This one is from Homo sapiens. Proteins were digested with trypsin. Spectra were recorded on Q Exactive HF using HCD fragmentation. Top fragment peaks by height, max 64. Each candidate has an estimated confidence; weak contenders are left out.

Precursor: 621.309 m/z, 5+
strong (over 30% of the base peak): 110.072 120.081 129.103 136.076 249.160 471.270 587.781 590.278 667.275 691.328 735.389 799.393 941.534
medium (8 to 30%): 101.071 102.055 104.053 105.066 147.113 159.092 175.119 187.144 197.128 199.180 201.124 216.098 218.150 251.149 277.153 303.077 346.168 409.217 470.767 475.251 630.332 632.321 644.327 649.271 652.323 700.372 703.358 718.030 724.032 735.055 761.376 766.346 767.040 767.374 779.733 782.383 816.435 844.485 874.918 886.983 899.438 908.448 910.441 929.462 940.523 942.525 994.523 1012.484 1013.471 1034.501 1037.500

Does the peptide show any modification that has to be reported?
No modification to report.

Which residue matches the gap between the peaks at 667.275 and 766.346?
Observed 99.071, residue mass 99.068, matched to valine (V).

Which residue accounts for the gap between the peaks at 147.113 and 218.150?
The gap is 71.037, which matches alanine (A), residue mass 71.037.

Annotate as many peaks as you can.
- y1, 147.113
- y2, 218.150
- y4, 475.251
- y5, 590.278
- y6, 691.328
- y6 2+, 346.168
- y9, 1034.501
- y16 2+, 908.448
- y21 3+, 779.733
- b5, 667.275
- b6, 766.346
- b9, 1037.500
- b10 2+, 587.781
- b11 2+, 644.327
- b19 3+, 724.032
- b20 3+, 767.040
- y1-H2O, 129.103
- y2-NH3, 201.124
- y16-H2O 2+, 899.438
- b5-H2O, 649.271
- int. LH, 251.149
- int. ASLH, 409.217
- immonium Q, 101.071
- immonium E, 102.055
- immonium M, 104.053
- immonium H, 110.072
- immonium F, 120.081
- immonium Y, 136.076
- b20 3+ 13C, 767.374

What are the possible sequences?
KMDEYVASLHLPTFDAHLTELTDEQAK (prob. 99%)

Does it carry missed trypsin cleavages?
Missed cleavage count: 1; located after K1.

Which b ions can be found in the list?
b5, b6, b9, b10, b11, b19 and b20.

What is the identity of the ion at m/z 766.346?
The peak at m/z 766.346 is assigned to b6, which represents the first 6 residues (KMDEYV), charge 1+.

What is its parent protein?
Adenosylhomocysteinase 3 (AHCYL2, Q96HN2), residues 568 to 594.